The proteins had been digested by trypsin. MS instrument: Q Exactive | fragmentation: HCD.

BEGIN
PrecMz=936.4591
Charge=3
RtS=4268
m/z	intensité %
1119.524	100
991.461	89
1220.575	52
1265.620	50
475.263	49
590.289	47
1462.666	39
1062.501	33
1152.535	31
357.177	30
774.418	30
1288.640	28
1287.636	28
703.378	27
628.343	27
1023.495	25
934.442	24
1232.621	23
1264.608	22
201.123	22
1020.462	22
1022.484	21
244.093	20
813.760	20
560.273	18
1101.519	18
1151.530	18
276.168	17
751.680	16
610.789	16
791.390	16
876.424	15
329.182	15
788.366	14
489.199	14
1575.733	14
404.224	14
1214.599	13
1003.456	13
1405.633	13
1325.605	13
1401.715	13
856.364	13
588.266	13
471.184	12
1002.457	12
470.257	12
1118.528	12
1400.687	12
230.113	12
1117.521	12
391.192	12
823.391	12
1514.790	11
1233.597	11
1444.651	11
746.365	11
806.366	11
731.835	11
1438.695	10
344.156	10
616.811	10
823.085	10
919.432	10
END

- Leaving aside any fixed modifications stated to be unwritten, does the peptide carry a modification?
  Yes, report carbamidomethylation on C21.

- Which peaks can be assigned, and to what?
  276.168: y2 +TR, 404.224: y3 +Q, 475.263: y4 +A, 590.289: y5 +D, 703.378: y6 +L, 774.418: y7 +A, 934.442: y8 +C[+57.0215], 991.461: y9 +G, 1062.501: y10 +A, 560.273: y11++ +G, 1220.575: y12 +T, 610.789: y12++, 1405.633: y15 +GGA, 1462.666: y16 +G, 731.835: y16++, 1575.733: y17 +I, 201.123: b2 +SL, 329.182: b3 +Q, 806.366: b7, 1020.462: b9 +DV, 1119.524: b10 +V, 1232.621: b11 +I, 1444.651: y16-H2O, 1002.457: b9-H2O, 1101.519: b10-H2O, 1214.599: b11-H2O, 230.113: int QT, 1003.456: b9-H2O isotope

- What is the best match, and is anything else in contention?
  SLQTDNFDVVIIGGGATGAGC[+57.0215]ALDAQTR
Chance of being right: 99%
Other contenders: none

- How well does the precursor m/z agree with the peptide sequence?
  Using the theoretical m/z of 936.4591, one obtains an error of 0.0 ppm.

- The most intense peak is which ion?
  The signal at m/z 1119.524 corresponds to b10, namely the first 10 residues (SLQTDNFDVV), charge 1+.

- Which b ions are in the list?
  b2, b3, b7, b9, b10 and b11.